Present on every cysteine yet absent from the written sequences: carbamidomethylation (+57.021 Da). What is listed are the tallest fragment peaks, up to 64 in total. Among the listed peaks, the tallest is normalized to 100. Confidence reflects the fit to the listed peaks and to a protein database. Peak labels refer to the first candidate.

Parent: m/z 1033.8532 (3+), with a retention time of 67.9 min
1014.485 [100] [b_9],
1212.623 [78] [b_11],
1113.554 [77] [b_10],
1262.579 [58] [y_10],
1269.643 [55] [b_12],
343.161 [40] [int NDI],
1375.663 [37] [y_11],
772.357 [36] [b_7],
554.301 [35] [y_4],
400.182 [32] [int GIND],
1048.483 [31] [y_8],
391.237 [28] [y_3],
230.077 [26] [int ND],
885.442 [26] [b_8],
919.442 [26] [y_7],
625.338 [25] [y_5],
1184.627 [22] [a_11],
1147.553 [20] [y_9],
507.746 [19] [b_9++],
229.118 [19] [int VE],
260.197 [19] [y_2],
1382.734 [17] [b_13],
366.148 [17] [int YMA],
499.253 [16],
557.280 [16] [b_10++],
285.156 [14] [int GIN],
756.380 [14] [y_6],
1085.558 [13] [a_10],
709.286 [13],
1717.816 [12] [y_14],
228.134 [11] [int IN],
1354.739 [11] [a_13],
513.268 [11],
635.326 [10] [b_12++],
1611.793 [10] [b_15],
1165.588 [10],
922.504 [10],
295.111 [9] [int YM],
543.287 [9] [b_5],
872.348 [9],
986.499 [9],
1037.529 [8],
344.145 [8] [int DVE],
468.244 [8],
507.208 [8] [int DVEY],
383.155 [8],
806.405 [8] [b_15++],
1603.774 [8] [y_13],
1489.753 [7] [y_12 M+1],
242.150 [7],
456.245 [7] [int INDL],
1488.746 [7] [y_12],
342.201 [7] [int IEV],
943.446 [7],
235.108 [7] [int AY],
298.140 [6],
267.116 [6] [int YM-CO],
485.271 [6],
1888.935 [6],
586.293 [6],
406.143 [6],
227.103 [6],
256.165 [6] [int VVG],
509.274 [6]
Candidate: ASVERNDIEVVGINDLIDVEYMAYMLK, 0.99
PTMs: none
Elemental formula: C136H219N33O45S2
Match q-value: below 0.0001
Organism: Aliivibrio salmonicida
Residues the ladder does not order: A1-R5, N6-D7, L26-K27

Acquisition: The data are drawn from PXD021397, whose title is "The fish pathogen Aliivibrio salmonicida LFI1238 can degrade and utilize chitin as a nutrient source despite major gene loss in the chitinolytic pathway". Source species: Aliivibrio salmonicida LFI1238. Sample details: strain: LFI1238; medium: minimal medium with 1% beta-chitin as sole carbon source; time: mid-exponential phase. Protease: trypsin. Tandem mass spectra were obtained on Q Exactive by means of HCD fragmentation.